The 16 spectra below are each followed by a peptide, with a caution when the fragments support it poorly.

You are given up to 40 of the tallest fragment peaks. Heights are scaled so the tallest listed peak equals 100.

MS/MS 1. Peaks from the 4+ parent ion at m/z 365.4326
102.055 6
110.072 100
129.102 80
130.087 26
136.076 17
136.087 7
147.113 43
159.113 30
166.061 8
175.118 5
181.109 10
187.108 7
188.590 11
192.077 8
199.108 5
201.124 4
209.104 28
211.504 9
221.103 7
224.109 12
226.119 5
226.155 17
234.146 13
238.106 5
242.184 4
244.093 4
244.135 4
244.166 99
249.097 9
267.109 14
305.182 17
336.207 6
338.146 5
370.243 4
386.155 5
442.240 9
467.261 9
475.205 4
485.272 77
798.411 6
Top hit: AHEHSVENLHASK (confidence 0.99)
Elemental formula: C61H95N21O21
Share of listed intensity explained: 48%
Backbone bonds with an ion: 8 of 12
Organism: Bacillus subtilis
Precursor neutral mass: 1457.701 Da
Fragment annotation: 102.055 [Imm-E]; 110.072 [Imm-H]; 129.102 [y1-H2O+]; 130.087 [y1-NH3+]; 147.113 [y1+]; 181.109 [a2+]; 209.104 [b2+]; 234.146 [y2+]; 238.106 [b4++]; 305.182 [y3+]; 338.146 [b3+]; 442.240 [y4+]; 475.205 [b4+]; 798.411 [y7+]

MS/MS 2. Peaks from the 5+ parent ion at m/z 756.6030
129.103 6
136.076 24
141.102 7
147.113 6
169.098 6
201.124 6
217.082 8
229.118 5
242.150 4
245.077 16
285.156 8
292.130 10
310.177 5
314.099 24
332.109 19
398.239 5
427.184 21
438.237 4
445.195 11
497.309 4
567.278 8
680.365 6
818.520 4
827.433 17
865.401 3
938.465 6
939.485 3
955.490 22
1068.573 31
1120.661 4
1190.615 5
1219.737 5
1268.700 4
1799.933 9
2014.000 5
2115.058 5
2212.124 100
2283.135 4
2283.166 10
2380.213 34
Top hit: GVQLVLDAVLDYLPAPTDVAAIKGTRPDTNEEIER (confidence 0.90)
Elemental formula: C166H272N44O56
Share of listed intensity explained: 52%
Backbone bonds with an ion: 9 of 34
Organism: Bacillus subtilis
Precursor neutral mass: 3777.979 Da
Fragment annotation: 129.103 [a2+]; 136.076 [Imm-Y]; 141.102 [internal-PA-CO]; 169.098 [internal-PA]; 201.124 [internal-LD-CO]; 217.082 [internal-TD]; 229.118 [internal-LD]; 242.150 [internal-QL]; 285.156 [b3+]; 398.239 [b4+]; 497.309 [b5+]; 1190.615 [y22++]; 1268.700 [b12-H2O+]; 1799.933 [y16+]; 2014.000 [y18+]; 2115.058 [y19+]; 2212.124 [y20+]; 2283.166 [y21+]; 2380.213 [y22+]

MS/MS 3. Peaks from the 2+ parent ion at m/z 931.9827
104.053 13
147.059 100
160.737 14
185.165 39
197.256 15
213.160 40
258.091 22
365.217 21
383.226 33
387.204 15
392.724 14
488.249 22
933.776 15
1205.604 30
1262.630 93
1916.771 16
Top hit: IVC[+71.0371]TIGPASESIEMLTK (confidence 0.90)
Organism: Bacillus subtilis
Precursor neutral mass: 1861.951 Da
Fragment annotation: 104.053 [Imm-M]; 185.165 [a2+]; 213.160 [b2+]; 387.204 [b3+]; 488.249 [b4+]; 1205.604 [y11+]; 1262.630 [y12+]

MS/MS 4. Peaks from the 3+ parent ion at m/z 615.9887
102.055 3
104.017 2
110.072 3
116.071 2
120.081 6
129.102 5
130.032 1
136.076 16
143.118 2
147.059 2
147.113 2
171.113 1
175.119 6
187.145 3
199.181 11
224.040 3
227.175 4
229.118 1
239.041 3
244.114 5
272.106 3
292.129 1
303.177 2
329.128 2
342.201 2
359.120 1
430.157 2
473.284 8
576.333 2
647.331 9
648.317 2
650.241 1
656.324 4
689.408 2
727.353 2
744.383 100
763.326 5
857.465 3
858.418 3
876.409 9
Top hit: IIDAGDAYGLIPC[+71.0371]GLGAR (confidence 0.90)
Organism: Bacillus subtilis
Precursor neutral mass: 1844.944 Da
Fragment annotation: 136.076 [Imm-Y]; 143.118 [internal-GL-CO]; 171.113 [internal-GL]; 175.119 [y1+]; 199.181 [a2+]; 227.175 [b2+]; 229.118 [internal-ID]; 272.106 [internal-PC[+71.0371]]; 292.129 [internal-AYG]; 303.177 [y3+]; 329.128 [internal-PC[+71.0371]G]; 342.201 [b3+]; 359.120 [internal-DAGD]; 473.284 [y5+]; 647.331 [y6+]; 656.324 [b7+]; 727.353 [y7-NH3+]; 744.383 [y7+]; 857.465 [y8+]; 858.418 [y17-NH3++]; 876.409 [b9+]

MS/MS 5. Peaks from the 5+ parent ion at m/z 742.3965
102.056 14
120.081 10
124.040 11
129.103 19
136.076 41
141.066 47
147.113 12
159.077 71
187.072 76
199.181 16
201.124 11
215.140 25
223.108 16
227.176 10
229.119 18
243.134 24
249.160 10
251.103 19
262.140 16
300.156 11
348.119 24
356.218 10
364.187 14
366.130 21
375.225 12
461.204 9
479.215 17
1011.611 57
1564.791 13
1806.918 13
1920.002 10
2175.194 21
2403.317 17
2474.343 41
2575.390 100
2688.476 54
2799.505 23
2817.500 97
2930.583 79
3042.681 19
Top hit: GELDSYLIEITADIFTKKDEETGKPLVDVILDK (confidence 0.90)
Elemental formula: C167H271N37O57
Share of listed intensity explained: 88%
Backbone bonds with an ion: 13 of 32
Organism: Bacillus subtilis
Precursor neutral mass: 3706.946 Da
Fragment annotation: 102.056 [Imm-E]; 120.081 [Imm-F]; 129.103 [y1-H2O+]; 136.076 [Imm-Y]; 147.113 [y1+]; 159.077 [a2+]; 187.072 [b2+]; 199.181 [internal-LI-CO]; 201.124 [internal-LD-CO]; 215.140 [internal-IT]; 223.108 [internal-SY-CO]; 227.176 [internal-LI]; 229.119 [internal-LD]; 243.134 [internal-EL]; 251.103 [internal-SY]; 262.140 [y2+]; 300.156 [b3+]; 348.119 [internal-DSY-H2O]; 356.218 [internal-LIE]; 364.187 [internal-SYL]; 366.130 [internal-DSY]; 375.225 [y3+]; 479.215 [internal-LDSY]; 1011.611 [y9+]; 2175.194 [y19+]; 2403.317 [y21+]; 2474.343 [y22+]; 2575.390 [y23+]; 2688.476 [y24+]; 2799.505 [y25-H2O+]; 2817.500 [y25+]; 2930.583 [y26+]

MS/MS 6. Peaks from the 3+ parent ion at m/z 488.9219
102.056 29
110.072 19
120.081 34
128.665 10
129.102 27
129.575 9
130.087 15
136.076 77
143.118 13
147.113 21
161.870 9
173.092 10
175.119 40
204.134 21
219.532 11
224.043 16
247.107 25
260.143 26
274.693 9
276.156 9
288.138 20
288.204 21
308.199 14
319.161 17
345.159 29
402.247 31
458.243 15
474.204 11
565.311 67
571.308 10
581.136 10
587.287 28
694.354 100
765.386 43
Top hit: C[+71.0371]LGLELAEYNIR (confidence 0.90)
Organism: Bacillus subtilis
Precursor neutral mass: 1463.744 Da
Fragment annotation: 102.056 [Imm-E]; 136.076 [Imm-Y]; 175.119 [y1+]; 260.143 [a2+]; 288.138 [b2+]; 288.204 [y2+]; 345.159 [b3+]; 402.247 [y3+]; 458.243 [b4+]; 565.311 [y4+]; 587.287 [b5+]; 694.354 [y5+]; 765.386 [y6+]

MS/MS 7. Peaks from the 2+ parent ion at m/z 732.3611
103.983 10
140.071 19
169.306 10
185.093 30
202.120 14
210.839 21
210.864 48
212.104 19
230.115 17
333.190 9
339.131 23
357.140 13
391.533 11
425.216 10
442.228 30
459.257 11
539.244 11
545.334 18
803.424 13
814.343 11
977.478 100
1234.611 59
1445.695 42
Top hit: QTSGIC[+71.0371]EELREK (confidence 0.90)
Organism: Bacillus subtilis
Precursor neutral mass: 1462.708 Da
Fragment annotation: 202.120 [a2+]; 212.104 [b2-H2O+]; 230.115 [b2+]; 357.140 [b4-NH3+]; 545.334 [y4+]; 803.424 [y6+]; 977.478 [y7+]; 1234.611 [y10+]

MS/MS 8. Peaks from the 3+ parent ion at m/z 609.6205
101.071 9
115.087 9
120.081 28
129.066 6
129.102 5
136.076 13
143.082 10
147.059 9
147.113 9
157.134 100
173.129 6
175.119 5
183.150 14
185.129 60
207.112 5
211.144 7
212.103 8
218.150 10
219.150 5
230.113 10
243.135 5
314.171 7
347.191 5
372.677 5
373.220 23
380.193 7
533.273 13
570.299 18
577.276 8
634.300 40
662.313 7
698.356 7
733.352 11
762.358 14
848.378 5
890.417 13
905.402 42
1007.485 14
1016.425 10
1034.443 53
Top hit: AASLSVC[+71.0371]SFGAQGGM[+15.9949]PTR (confidence 0.90)
Organism: Bacillus subtilis
Precursor neutral mass: 1825.840 Da
Fragment annotation: 101.071 [Imm-Q]; 115.087 [a2+]; 120.081 [Imm-F]; 143.082 [b2+]; 175.119 [y1+]; 212.103 [b3-H2O+]; 230.113 [b3+]; 372.677 [y7-H2O++]; 373.220 [y3+]; 570.299 [y6-CH4SO+]; 577.276 [y5+]; 634.300 [y6+]; 698.356 [y7-CH4SO+]; 762.358 [y7+]; 890.417 [y9+]

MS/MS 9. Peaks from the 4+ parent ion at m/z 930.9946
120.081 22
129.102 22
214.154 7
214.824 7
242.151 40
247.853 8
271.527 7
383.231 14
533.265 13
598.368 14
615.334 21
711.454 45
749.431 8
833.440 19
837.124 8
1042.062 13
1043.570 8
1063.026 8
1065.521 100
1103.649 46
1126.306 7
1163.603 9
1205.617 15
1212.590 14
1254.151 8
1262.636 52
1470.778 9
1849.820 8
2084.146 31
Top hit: RNITILPFSAENIKPGMTVIAGNAFPDTHPEIEK (confidence 0.60); else something else (confidence 0.40)
Precursor neutral mass: 3719.949 Da
Fragment annotation: 120.081 [Imm-F]; 129.102 [y1-H2O+]; 242.151 [internal-IAG]; 533.265 [y9++]; 598.368 [b5+]; 615.334 [y5+]; 711.454 [b6+]; 837.124 [b24+++]; 1042.062 [b19++]; 1065.521 [y9+]; 1212.590 [y10+]

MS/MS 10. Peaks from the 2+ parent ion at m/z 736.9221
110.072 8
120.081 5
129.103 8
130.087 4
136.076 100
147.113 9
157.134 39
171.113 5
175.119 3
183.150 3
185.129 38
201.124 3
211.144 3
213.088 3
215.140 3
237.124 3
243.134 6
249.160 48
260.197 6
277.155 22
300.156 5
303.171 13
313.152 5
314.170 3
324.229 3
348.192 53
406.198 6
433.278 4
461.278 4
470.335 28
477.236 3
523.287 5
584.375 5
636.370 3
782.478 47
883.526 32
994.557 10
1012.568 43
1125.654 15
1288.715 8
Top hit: AIYIETPTNPLLK (confidence 0.99)
Elemental formula: C69H113N15O20
Share of listed intensity explained: 91%
Backbone bonds with an ion: 9 of 12
Organism: Bacillus subtilis
Precursor neutral mass: 1471.830 Da
Fragment annotation: 129.103 [y1-H2O+]; 130.087 [y1-NH3+]; 136.076 [Imm-Y]; 147.113 [y1+]; 157.134 [a2+]; 183.150 [internal-PL-CO]; 185.129 [b2+]; 211.144 [internal-PL]; 215.140 [internal-IE-CO]; 243.134 [internal-IE]; 249.160 [internal-IY-CO]; 260.197 [y2+]; 277.155 [internal-IY]; 300.156 [internal-TPT]; 313.152 [internal-PTN]; 324.229 [internal-PLL]; 348.192 [b3+]; 406.198 [internal-YIE]; 461.278 [b4+]; 470.335 [y4+]; 523.287 [internal-PTNPL]; 584.375 [y5+]; 636.370 [internal-PTNPLL]; 782.478 [y7+]; 883.526 [y8+]; 994.557 [y9-H2O+]; 1012.568 [y9+]; 1125.654 [y10+]; 1288.715 [y11+]

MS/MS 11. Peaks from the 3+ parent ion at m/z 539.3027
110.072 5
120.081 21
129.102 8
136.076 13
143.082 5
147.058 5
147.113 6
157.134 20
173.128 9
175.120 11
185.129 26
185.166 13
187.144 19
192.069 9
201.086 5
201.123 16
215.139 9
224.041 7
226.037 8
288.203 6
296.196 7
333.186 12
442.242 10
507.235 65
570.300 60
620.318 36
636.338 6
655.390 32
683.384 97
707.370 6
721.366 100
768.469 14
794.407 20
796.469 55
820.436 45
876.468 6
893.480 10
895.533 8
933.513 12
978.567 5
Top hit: RAVDAGILVTIC[+71.0371]TGR (confidence 0.90)
Organism: Bacillus subtilis
Precursor neutral mass: 1614.886 Da
Fragment annotation: 173.128 [internal-VT-CO]; 175.120 [y1+]; 187.144 [internal-TI-CO]; 201.123 [internal-VT]; 215.139 [internal-TI]; 333.186 [y3+]; 442.242 [b4+]; 507.235 [y4+]; 570.300 [b6+]; 620.318 [y5+]; 636.338 [y12-H2O++]; 655.390 [a7+]; 683.384 [b7+]; 721.366 [y6+]; 768.469 [a8+]; 796.469 [b8+]; 820.436 [y7+]; 895.533 [b9+]; 933.513 [y8+]; 978.567 [b10-H2O+]

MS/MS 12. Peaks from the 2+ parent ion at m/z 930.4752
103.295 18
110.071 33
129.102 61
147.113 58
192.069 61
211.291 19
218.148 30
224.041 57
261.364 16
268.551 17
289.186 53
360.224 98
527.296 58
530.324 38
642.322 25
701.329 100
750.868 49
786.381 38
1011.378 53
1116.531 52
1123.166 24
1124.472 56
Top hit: RIAADDVFSSHMAVAAAK (confidence 0.90)
Elemental formula: C80H130N24O25S
Share of listed intensity explained: 63%
Backbone bonds with an ion: 8 of 17
Organism: Bacillus subtilis
Precursor neutral mass: 1858.936 Da
Fragment annotation: 110.071 [Imm-H]; 129.102 [y1-H2O+]; 147.113 [y1+]; 218.148 [y2+]; 289.186 [y3+]; 360.224 [y4+]; 527.296 [b5+]; 530.324 [y6+]; 642.322 [b6+]; 701.329 [b13++]; 750.868 [b14++]; 786.381 [b15++]

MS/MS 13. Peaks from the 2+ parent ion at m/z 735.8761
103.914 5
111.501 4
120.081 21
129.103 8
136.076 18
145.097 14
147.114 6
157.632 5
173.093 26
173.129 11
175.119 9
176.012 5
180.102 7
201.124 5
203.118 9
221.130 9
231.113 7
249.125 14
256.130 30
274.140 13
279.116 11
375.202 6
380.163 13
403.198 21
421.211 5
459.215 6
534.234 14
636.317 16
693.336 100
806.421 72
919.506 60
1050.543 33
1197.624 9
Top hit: TATFMILGSVC[+71.0371]TR (confidence 0.90)
Organism: Bacillus subtilis
Precursor neutral mass: 1469.738 Da
Fragment annotation: 120.081 [Imm-F]; 145.097 [a2+]; 173.093 [b2+]; 175.119 [y1+]; 221.130 [internal-TF-CO]; 231.113 [internal-TF-H2O]; 249.125 [internal-TF]; 256.130 [b3-H2O+]; 274.140 [b3+]; 279.116 [internal-FM]; 380.163 [internal-TFM]; 403.198 [b4-H2O+]; 421.211 [b4+]; 534.234 [b5-H2O+]; 636.317 [y5+]; 693.336 [y6+]; 806.421 [y7+]; 919.506 [y8+]; 1050.543 [y9+]; 1197.624 [y10+]

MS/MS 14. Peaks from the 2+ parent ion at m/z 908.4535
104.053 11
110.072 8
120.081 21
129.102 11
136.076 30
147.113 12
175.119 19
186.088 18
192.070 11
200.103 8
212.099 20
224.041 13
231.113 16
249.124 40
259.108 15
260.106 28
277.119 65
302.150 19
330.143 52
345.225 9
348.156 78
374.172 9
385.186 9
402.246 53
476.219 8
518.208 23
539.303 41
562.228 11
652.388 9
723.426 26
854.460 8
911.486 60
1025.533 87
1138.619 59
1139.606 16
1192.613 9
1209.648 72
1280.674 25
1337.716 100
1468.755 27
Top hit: EFAMGAALNGMALHGGLR (confidence 0.99)
Elemental formula: C78H126N24O22S2
Share of listed intensity explained: 80%
Backbone bonds with an ion: 14 of 17
Organism: Bacillus subtilis
Precursor neutral mass: 1814.892 Da
Fragment annotation: 104.053 [Imm-M]; 110.072 [Imm-H]; 120.081 [Imm-F]; 175.119 [y1+]; 200.103 [internal-GAA]; 249.124 [a2+]; 259.108 [b2-H2O+]; 260.106 [internal-AMG]; 277.119 [b2+]; 330.143 [b3-H2O+]; 345.225 [y3+]; 348.156 [b3+]; 402.246 [y4+]; 518.208 [b5-H2O+]; 539.303 [y5+]; 652.388 [y6+]; 723.426 [y7+]; 854.460 [y8+]; 911.486 [y9+]; 1025.533 [y10+]; 1138.619 [y11+]; 1192.613 [y12-NH3+]; 1209.648 [y12+]; 1337.716 [y14+]; 1468.755 [y15+]

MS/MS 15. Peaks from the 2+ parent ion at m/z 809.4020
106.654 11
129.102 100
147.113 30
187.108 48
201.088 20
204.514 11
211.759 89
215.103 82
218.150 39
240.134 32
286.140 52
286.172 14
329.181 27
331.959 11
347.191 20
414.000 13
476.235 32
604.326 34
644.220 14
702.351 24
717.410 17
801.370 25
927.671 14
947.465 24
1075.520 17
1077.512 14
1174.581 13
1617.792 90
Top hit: DVAEKQDDIKEEAK (confidence 0.99)
Elemental formula: C67H112N18O28
Share of listed intensity explained: 71%
Backbone bonds with an ion: 10 of 13
Organism: Bacillus subtilis
Precursor neutral mass: 1616.789 Da
Fragment annotation: 129.102 [y1-H2O+]; 147.113 [y1+]; 187.108 [a2+]; 201.088 [internal-AE]; 215.103 [b2+]; 218.150 [y2+]; 286.140 [b3+]; 329.181 [y3-H2O+]; 347.191 [y3+]; 476.235 [y4+]; 604.326 [y5+]; 702.351 [y12++]; 717.410 [y6+]; 947.465 [y8+]; 1075.520 [y9+]; 1617.792 [precursor+]

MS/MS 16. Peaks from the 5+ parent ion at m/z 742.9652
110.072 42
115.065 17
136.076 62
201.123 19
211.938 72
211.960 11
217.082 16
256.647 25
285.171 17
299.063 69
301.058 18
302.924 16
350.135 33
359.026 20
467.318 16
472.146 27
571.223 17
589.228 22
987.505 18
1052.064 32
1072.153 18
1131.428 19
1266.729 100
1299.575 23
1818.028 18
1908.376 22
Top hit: EGC[+71.0371]EVVETDLGEYILQIDDHDPPSHIVAPALHK (confidence 0.60); else something else (confidence 0.40)
Precursor neutral mass: 3709.790 Da
Fragment annotation: 110.072 [Imm-H]; 136.076 [Imm-Y]; 350.135 [internal-GEY]; 472.146 [b4-H2O+]; 571.223 [b5-H2O+]; 589.228 [b5+]; 1052.064 [y19++]; 1266.729 [y12+]

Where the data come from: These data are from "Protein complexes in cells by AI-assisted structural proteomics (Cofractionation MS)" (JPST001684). Species of origin: Bacillus subtilis subsp. subtilis str. 168. Protein cleavage by trypsin. For these measurements the instrument was Q Exactive.